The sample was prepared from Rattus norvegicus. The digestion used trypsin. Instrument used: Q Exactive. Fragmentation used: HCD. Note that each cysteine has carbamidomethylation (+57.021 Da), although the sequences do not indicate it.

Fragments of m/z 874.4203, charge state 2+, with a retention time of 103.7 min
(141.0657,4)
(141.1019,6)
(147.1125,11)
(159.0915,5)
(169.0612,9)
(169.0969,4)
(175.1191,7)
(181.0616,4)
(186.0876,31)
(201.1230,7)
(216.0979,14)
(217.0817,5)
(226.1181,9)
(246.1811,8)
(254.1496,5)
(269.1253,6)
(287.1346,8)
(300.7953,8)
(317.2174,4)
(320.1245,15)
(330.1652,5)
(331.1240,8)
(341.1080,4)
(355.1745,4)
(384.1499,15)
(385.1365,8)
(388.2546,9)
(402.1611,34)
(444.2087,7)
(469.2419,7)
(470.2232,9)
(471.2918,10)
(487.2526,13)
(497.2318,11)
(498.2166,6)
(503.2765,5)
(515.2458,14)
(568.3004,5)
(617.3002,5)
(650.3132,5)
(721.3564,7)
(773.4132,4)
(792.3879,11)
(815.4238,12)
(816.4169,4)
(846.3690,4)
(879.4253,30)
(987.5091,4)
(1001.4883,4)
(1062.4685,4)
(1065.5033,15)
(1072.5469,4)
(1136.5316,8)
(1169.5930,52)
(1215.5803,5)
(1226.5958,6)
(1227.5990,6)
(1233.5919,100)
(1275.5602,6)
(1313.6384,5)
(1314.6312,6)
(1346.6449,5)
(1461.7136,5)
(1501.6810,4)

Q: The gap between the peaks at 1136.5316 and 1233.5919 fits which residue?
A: That is a gap of 97.0603, so it matches proline (P) (residue mass 97.0528).

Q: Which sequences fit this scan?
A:
* ANTDLPAWSAAM[Oxidation]DAGLK, 0.99

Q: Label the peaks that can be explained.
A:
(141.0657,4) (none)
(141.1019,6) (int(PA-CO))
(147.1125,11) (y1)
(159.0915,5) (immonium W)
(169.0612,9) (b2-NH3)
(169.0969,4) (int(PA))
(175.1191,7) (none)
(181.0616,4) (none)
(186.0876,31) (b2)
(201.1230,7) (none)
(216.0979,14) (int(NT))
(217.0817,5) (int(TD))
(226.1181,9) (none)
(246.1811,8) (none)
(254.1496,5) (none)
(269.1253,6) (b3-H2O)
(287.1346,8) (b3)
(300.7953,8) (none)
(317.2174,4) (y3)
(320.1245,15) (none)
(330.1652,5) (int(TDL))
(331.1240,8) (int(NTD))
(341.1080,4) (none)
(355.1745,4) (int(PAW))
(384.1499,15) (b4-H2O)
(385.1365,8) (b4-NH3)
(388.2546,9) (y4)
(402.1611,34) (b4)
(444.2087,7) (int(NTDL))
(469.2419,7) (none)
(470.2232,9) (none)
(471.2918,10) (none)
(487.2526,13) (a5)
(497.2318,11) (b5-H2O)
(498.2166,6) (b5-NH3)
(503.2765,5) (y5)
(515.2458,14) (b5)
(568.3004,5) (none)
(617.3002,5) (y12++)
(650.3132,5) (y6)
(721.3564,7) (y7)
(773.4132,4) (none)
(792.3879,11) (y8)
(815.4238,12) (y9-CH4SO)
(816.4169,4) (none)
(846.3690,4) (none)
(879.4253,30) (y9)
(987.5091,4) (none)
(1001.4883,4) (none)
(1062.4685,4) (none)
(1065.5033,15) (y10)
(1072.5469,4) (y11-CH4SO)
(1136.5316,8) (y11)
(1169.5930,52) (y12-CH4SO)
(1215.5803,5) (y12-H2O)
(1226.5958,6) (none)
(1227.5990,6) (none)
(1233.5919,100) (y12)
(1275.5602,6) (none)
(1313.6384,5) (none)
(1314.6312,6) (none)
(1346.6449,5) (none)
(1461.7136,5) (y14)
(1501.6810,4) (none)

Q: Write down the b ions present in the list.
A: b2, b3, b4 and b5.